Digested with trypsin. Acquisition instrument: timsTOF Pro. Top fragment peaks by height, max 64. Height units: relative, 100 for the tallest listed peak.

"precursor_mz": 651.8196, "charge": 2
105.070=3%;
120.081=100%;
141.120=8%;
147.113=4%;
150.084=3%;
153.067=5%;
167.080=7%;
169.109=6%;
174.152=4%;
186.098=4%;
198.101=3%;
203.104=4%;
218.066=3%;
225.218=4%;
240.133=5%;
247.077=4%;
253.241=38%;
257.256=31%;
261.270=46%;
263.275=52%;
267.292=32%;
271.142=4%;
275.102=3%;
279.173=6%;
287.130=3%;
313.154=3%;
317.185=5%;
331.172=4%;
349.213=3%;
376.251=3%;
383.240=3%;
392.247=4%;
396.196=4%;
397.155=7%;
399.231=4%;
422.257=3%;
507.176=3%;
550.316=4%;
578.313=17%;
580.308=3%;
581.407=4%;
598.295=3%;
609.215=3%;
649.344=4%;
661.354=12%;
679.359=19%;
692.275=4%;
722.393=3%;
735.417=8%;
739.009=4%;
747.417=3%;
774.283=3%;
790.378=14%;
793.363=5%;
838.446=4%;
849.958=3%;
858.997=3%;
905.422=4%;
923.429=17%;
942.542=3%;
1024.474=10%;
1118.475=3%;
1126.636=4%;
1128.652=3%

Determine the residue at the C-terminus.
L/I (leucine or isoleucine).

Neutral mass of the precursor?
With 1.00728 as the proton mass, (m/z − 1.00728) × 2 = 1301.625 Da.

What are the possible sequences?
- [TMTpro]-SGETEDTFI | confident, 98%

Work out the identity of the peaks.
m/z 120.08: imm F
m/z 679.36: b4
m/z 923.43: b6
m/z 578.31: b3
m/z 661.35: b4-H2O
m/z 1024.47: b7
m/z 279.17: y2
m/z 392.25: b1
m/z 905.42: b6-H2O
m/z 550.32: a3

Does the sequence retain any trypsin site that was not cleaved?
The peptide contains none.

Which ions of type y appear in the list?
y2.

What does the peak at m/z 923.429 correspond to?
The peak at m/z 923.429 belongs to b6, i.e. the first 6 residues (SGETED), charge 1+.

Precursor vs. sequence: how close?
Error -5.0 ppm vs. calculated m/z 651.8229.